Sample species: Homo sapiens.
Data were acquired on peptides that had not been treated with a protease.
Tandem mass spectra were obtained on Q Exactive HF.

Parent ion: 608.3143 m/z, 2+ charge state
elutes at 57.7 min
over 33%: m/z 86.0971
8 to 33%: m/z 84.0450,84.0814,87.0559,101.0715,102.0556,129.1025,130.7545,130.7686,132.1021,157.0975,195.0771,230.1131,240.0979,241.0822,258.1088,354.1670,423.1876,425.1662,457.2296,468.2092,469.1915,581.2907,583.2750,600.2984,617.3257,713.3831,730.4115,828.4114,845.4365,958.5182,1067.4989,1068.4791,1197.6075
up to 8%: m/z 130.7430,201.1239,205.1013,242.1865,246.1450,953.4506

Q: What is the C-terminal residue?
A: L/I, leucine or isoleucine.

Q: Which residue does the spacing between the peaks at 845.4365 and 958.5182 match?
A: The interval measures 113.0817 and matches leucine or isoleucine (L/I), residue mass 113.0841.

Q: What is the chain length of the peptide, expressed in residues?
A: A total of 10 residues.

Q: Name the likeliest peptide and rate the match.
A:
#1 QELDLKENNL (high)

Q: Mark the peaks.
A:
Imm-E-H2O 84.0450
Imm-K-NH3 84.0814
Imm-L/I 86.0971
Imm-N 87.0559
a1 101.0715
Imm-E 102.0556
y1 132.1021
a2 230.1131
b2-H2O 240.0979
b2-NH3 241.0822
internal LK 242.1865
y2 246.1450
b2 258.1088
b3-NH3 354.1670
b4-H2O 468.2092
b4-NH3 469.1915
b5-H2O 581.2907
y5-NH3 600.2984
y5 617.3257
y6-NH3 713.3831
y6 730.4115
y7-NH3 828.4114
y7 845.4365
b8-NH3 953.4506
y8 958.5182
b9-NH3 1067.4989